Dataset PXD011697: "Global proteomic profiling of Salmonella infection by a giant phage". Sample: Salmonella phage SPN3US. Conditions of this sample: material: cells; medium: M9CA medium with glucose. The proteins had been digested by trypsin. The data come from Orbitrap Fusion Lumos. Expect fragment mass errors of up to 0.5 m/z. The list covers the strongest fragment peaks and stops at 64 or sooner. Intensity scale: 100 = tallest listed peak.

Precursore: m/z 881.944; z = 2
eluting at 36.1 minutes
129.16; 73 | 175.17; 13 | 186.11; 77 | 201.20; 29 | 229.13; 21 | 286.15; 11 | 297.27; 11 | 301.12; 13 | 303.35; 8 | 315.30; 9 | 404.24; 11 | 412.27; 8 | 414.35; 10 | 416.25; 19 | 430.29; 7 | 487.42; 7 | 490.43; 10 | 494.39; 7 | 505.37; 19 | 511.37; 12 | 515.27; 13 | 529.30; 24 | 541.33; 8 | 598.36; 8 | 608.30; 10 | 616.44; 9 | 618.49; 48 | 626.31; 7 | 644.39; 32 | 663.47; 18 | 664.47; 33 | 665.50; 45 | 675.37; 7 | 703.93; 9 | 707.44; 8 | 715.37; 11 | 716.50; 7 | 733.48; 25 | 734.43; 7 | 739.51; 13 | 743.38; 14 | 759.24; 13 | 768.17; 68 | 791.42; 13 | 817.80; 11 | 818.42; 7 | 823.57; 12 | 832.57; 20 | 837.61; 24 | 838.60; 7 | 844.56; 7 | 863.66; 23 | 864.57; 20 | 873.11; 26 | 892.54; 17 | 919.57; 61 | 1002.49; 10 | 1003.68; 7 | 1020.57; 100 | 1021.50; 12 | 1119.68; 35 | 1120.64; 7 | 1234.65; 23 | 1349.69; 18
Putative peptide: VEGKDDVTGEDLTTRK
Probability: 0.99
Competing matches: none in contention
PTMs: none; Calculated mass: 1761.8745 Da; Explained intensity: 61%; Bonds covered: 13 of 15; Precursor neutral mass: 1761.873 Da; Residues whose order the peaks leave open: G9-E10, R15-K16
Ion assignments:
129.16; 73 [y1-H2O] | 175.17; 13 [unknown] | 186.11; 77 [unknown] | 201.20; 29 [a2] | 229.13; 21 [b2] | 286.15; 11 [b3] | 297.27; 11 [unknown] | 301.12; 13 [unknown] | 303.35; 8 [y2] | 315.30; 9 [unknown] | 404.24; 11 [y3] | 412.27; 8 [unknown] | 414.35; 10 [b4] | 416.25; 19 [unknown] | 430.29; 7 [unknown] | 487.42; 7 [y4-H2O] | 490.43; 10 [unknown] | 494.39; 7 [unknown] | 505.37; 19 [y4] | 511.37; 12 [unknown] | 515.27; 13 [unknown] | 529.30; 24 [b5] | 541.33; 8 [unknown] | 598.36; 8 [unknown] | 608.30; 10 [unknown] | 616.44; 9 [a6] | 618.49; 48 [y5] | 626.31; 7 [b6-H2O] | 644.39; 32 [b6] | 663.47; 18 [unknown] | 664.47; 33 [unknown] | 665.50; 45 [unknown] | 675.37; 7 [y12++] | 703.93; 9 [unknown] | 707.44; 8 [unknown] | 715.37; 11 [a7] | 716.50; 7 [unknown] | 733.48; 25 [y6] | 734.43; 7 [y6 isotope] | 739.51; 13 [y13++] | 743.38; 14 [b7] | 759.24; 13 [unknown] | 768.17; 68 [y14++] | 791.42; 13 [unknown] | 817.80; 11 [unknown] | 818.42; 7 [unknown] | 823.57; 12 [y15-H2O++] | 832.57; 20 [y15++] | 837.61; 24 [unknown] | 838.60; 7 [unknown] | 844.56; 7 [unknown] | 863.66; 23 [unknown] | 864.57; 20 [unknown] | 873.11; 26 [parent-H2O++] | 892.54; 17 [unknown] | 919.57; 61 [y8] | 1002.49; 10 [a10 or y9-H2O] | 1003.68; 7 [unknown] | 1020.57; 100 [y9] | 1021.50; 12 [y9 isotope] | 1119.68; 35 [y10] | 1120.64; 7 [y10 isotope] | 1234.65; 23 [y11] | 1349.69; 18 [y12]